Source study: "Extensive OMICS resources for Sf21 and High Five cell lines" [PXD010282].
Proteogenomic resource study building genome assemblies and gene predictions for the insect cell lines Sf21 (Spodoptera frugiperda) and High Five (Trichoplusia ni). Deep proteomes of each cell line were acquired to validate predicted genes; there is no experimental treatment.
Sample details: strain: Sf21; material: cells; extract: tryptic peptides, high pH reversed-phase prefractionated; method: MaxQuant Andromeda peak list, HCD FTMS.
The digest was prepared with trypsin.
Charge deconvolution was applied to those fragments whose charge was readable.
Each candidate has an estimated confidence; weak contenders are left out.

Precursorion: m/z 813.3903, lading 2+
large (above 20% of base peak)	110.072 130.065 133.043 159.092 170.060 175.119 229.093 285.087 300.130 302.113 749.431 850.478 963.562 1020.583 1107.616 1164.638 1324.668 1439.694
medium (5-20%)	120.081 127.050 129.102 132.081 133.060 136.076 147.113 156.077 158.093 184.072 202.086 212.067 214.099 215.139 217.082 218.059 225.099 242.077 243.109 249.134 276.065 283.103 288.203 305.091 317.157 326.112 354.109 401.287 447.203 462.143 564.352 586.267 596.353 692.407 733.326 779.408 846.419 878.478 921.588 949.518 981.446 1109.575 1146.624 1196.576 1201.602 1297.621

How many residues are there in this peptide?
Its length is 14 residues.

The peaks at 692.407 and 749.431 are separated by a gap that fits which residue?
Gap: 57.024 | Match: glycine (G) | Residue mass: 57.021

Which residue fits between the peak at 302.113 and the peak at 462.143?
The peaks are 160.030 apart, matching cysteine (C) with carbamidomethylation with residue mass 160.031.

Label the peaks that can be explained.
* 175.119 = y1 +R
* 288.203 = y2 +L
* 401.287 = y3 +L
* 564.352 = y4 +Y
* 692.407 = y5 +Q
* 749.431 = y6 +G
* 850.478 = y7 +T
* 963.562 = y8 +L
* 1020.583 = y9 +G
* 1107.616 = y10 +S
* 1164.638 = y11 +G
* 1324.668 = y12 +C(cam)
* 1439.694 = y13 +D
* 302.113 = b2 +WD
* 462.143 = b3 +C(cam)
* 158.093 = y1-NH3
* 1146.624 = y11-H2O
* 215.139 = int. LT
* 218.059 = int. C(cam)G
* 276.065 = int. DC(cam)
* 305.091 = int. C(cam)GS
* 133.043 = C(cam) immonium
* 136.076 = Y immonium
* 159.092 = W immonium

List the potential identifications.
#1 WDC(cam)GSGLTGQYLLR, probability 99%

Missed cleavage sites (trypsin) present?
No missed sites.

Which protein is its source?
GTP-binding protein 1 (LOC118266864, A0A9R0D0S0, Spodoptera frugiperda), residues 104 to 117; the same sequence is also encoded elsewhere (other genes: 1).

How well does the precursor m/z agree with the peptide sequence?
The error is -0.4 ppm relative to the theoretical m/z of 813.3907.

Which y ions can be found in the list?
y1, y2, y3, y4, y5, y6, y7, y8, y9, y10, y11, y12 and y13.